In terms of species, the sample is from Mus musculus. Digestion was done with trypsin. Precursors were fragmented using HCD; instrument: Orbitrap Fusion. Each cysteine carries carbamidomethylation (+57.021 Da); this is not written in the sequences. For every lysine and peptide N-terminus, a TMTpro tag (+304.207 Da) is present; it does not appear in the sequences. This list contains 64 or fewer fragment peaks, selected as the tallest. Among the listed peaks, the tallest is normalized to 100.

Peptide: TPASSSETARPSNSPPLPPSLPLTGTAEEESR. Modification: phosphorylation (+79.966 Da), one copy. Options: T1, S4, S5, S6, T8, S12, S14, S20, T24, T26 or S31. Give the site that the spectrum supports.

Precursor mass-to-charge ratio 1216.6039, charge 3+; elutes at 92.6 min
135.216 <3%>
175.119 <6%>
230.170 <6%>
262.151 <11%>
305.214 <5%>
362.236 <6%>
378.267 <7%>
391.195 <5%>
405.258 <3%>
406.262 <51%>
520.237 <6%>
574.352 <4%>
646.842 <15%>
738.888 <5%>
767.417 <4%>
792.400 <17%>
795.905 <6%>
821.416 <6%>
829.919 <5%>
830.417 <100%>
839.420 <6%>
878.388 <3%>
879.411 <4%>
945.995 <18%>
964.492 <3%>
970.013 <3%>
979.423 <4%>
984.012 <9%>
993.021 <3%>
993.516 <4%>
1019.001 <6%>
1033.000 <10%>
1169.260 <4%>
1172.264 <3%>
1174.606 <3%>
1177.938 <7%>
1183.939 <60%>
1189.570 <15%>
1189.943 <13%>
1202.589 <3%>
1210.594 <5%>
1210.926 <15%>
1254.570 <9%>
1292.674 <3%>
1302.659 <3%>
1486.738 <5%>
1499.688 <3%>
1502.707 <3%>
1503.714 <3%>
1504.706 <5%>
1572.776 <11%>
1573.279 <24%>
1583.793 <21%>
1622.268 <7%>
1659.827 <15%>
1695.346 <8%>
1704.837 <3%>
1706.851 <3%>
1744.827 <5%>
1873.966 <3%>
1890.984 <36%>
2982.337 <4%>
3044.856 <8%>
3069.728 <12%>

Localized to S14: TPASSSETARPSNS[+79.9663]PPLPPSLPLTGTAEEESR. b_12++ at 738.888 and b_13++ at 795.905: consistent with S14, not with S12. Fits S14, not T8: b_10++ at 646.842, b_12++ at 738.888 and b_13++ at 795.905. The modification must be on S14, not on S20, to fit y_18++ at 945.995, y_15 at 1583.793 and y_18 at 1890.984.

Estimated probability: 0.99
Interpreted peaks: 175.119 is y_1 | 262.151 is y_2 | 305.214 is intact tag | 378.267 is a_1 | 391.195 is y_3 | 406.262 is b_1 | 520.237 is y_4 | 574.352 is b_3 | 646.842 is b_10++ | 738.888 is b_12++ | 792.400 is y_15++ | 795.905 is b_13++ | 830.417 is b_14-H3PO4++ | 878.388 is y_8 | 879.411 is b_14++ | 945.995 is y_18++ | 964.492 is b_7 | 984.012 is b_17-H3PO4++ | 1033.000 is b_17++ | 1183.939 is p-H3PO4+++ | 1189.570 is y_11 | 1210.594 is p-H2O+++ | 1210.926 is p-NH3+++ | 1292.674 is b_10 | 1302.659 is y_12 | 1486.738 is y_14 | 1583.793 is y_15 | 1659.827 is b_14-H3PO4 | 1873.966 is y_18-NH3 | 1890.984 is y_18